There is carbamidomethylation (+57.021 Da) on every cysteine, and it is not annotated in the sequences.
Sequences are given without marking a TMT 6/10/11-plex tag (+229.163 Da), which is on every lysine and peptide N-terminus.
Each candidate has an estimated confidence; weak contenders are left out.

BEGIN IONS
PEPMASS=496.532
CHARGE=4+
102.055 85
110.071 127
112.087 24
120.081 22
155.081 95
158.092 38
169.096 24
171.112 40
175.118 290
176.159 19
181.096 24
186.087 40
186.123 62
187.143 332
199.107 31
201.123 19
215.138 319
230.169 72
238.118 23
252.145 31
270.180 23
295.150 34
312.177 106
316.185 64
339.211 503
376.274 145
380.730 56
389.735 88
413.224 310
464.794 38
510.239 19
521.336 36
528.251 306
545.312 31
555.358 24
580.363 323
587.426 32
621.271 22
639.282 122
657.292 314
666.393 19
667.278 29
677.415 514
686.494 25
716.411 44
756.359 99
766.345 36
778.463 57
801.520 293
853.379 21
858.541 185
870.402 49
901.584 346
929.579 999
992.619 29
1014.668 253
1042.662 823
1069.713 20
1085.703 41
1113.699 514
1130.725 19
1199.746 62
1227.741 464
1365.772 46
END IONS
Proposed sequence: KVDGALANVEDTHR
Posterior probability: 99%
Could also be: n/a
Modifications: only the fixed ones
Intensity explained: 66%
Cleavages seen: 13 of 13
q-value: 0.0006
Protein: Laminin subunit gamma-1 (NEMVEDRAFT_v1g119462, A7SIF3)
Residues whose order the peaks leave open: none
Marked peaks: [(102.055, "imm(E)"), (110.071, "imm(H)"), (112.087, "imm(R-NH3)"), (158.092, "y1-NH3"), (175.118, "y1"), (186.087, "int(AN)"), (230.169, "whole tag"), (295.150, "y2-NH3"), (312.177, "y2"), (413.224, "y3"), (510.239, "y4-H2O"), (528.251, "y4"), (587.426, "b1"), (639.282, "y5-H2O"), (657.292, "y5"), (686.494, "b2"), (756.359, "y6"), (801.520, "b3"), (853.379, "y7-NH3"), (858.541, "b4"), (870.402, "y7"), (901.584, "a5"), (929.579, "b5"), (1014.668, "a6"), (1042.662, "b6"), (1085.703, "a7"), (1113.699, "b7"), (1199.746, "a8"), (1227.741, "b8")]

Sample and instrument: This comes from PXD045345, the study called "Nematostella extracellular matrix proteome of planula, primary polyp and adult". Species sampled: Nematostella vectensis. Recorded for this sample: material: decellularized mesoglea (extracellular matrix). Cleaved with trypsin. MS instrument: Q Exactive.